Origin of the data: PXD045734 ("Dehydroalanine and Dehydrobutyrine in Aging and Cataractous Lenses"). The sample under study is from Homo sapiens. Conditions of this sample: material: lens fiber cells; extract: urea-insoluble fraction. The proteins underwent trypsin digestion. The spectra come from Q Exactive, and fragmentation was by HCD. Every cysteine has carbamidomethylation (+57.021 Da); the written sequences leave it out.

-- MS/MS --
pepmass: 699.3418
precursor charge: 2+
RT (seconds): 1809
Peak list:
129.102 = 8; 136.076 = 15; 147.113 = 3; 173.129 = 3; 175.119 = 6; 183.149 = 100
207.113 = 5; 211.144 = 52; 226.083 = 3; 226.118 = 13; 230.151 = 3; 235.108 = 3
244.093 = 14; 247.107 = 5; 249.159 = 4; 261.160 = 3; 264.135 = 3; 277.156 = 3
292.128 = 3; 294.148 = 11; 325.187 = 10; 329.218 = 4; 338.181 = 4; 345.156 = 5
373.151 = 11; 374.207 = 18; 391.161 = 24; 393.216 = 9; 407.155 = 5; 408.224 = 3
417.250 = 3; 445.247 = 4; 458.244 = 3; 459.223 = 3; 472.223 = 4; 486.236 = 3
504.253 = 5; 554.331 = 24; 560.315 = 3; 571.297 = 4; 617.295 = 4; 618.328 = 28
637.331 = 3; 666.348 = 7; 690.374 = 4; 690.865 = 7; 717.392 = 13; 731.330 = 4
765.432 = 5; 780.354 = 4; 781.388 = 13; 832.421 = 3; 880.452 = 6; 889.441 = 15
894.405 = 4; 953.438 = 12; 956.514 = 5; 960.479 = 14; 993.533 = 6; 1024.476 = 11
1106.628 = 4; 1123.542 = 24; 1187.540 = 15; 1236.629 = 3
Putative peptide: PIYAGDYPQVM(+15.99)K
Chance of being right: 99%
Mods: oxidation on M11 | Monoisotopic mass: 1396.6697 Da | Cleavages seen: 8 of 11 | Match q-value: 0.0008 | Species: Homo sapiens | Observed mass: 1396.669 Da | Peptide ends: one end was not made by the enzyme | Order not shown by the fragments: P1-I2, G5-D6, P8-Q9
Peaks accounted for:
m/z 147.113: y1
m/z 294.148: y2
m/z 393.216: y3
m/z 618.328: y5
m/z 781.388: y6
m/z 953.438: y8
m/z 1024.476: y9
m/z 1187.540: y10
m/z 211.144: b2
m/z 374.207: b3
m/z 445.247: b4
m/z 617.295: b6
m/z 780.354: b7
m/z 129.102: y1-H2O
m/z 230.151: y2-CH4SO
m/z 329.218: y3-CH4SO
m/z 504.253: y4-NH3
m/z 554.331: y5-CH4SO
m/z 717.392: y6-CH4SO
m/z 832.421: y7-CH4SO
m/z 889.441: y8-CH4SO
m/z 960.479: y9-CH4SO
m/z 1123.542: y10-CH4SO
m/z 1236.629: y11-CH4SO
m/z 183.149: a2
m/z 417.250: a4
m/z 207.113: int YA-CO
m/z 226.118: int PQ
m/z 235.108: int YA
m/z 244.093: int AGD
m/z 249.159: int IY-CO
m/z 277.156: int IY
m/z 292.128: int YAG
m/z 325.187: int PQV
m/z 407.155: int YAGD
m/z 472.223: int PQVM(+15.99)
m/z 136.076: Imm-Y